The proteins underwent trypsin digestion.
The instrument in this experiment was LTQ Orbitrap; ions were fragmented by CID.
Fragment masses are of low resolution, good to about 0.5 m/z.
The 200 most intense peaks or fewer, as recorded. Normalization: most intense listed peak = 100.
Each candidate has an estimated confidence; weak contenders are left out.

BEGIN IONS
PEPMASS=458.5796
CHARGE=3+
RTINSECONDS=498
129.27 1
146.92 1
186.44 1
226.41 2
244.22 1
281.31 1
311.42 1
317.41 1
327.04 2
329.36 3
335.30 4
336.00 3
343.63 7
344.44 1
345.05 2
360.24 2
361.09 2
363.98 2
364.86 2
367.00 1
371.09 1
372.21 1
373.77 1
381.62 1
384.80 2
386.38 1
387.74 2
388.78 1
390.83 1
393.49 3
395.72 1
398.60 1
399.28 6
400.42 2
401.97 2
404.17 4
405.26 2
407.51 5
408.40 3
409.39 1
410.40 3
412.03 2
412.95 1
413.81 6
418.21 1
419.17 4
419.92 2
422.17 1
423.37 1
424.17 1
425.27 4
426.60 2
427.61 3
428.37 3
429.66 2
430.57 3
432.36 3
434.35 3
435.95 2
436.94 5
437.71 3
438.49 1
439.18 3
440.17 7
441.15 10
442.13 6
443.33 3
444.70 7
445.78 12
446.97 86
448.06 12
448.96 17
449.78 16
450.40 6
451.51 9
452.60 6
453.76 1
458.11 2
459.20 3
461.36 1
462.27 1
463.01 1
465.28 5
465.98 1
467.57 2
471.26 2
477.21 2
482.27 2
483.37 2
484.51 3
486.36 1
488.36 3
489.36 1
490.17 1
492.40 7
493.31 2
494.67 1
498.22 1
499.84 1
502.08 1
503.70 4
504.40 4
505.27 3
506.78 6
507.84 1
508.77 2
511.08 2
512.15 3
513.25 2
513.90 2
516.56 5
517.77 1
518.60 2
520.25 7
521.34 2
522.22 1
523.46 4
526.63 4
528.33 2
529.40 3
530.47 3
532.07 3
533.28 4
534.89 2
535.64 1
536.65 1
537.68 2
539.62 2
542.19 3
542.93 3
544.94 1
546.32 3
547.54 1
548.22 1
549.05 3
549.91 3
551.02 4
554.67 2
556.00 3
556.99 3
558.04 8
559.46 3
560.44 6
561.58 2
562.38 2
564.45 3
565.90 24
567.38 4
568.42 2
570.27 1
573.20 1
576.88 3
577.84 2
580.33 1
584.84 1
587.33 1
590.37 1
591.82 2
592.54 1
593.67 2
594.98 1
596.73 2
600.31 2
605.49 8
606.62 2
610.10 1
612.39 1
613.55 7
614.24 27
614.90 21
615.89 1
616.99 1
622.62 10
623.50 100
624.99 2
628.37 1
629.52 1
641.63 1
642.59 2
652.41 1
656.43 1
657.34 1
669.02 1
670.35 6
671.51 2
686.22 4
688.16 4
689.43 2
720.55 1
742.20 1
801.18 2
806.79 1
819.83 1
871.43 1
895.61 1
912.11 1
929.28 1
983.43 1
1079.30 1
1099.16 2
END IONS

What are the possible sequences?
{"KDFSAHQDKGLK": 0.99}

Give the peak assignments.
ion	m/z
y8(2+)	448.96
b10(2+)	558.04
y5	560.44
y5 iso1	561.58
y10(2+)	565.90
b11(2+) or y11-H2O(2+)	614.24
y11(2+)	623.50

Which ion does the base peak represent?
The peak at m/z 623.50 comes from y11(2+), that is, the last 11 residues (DFSAHQDKGLK), charge 2+.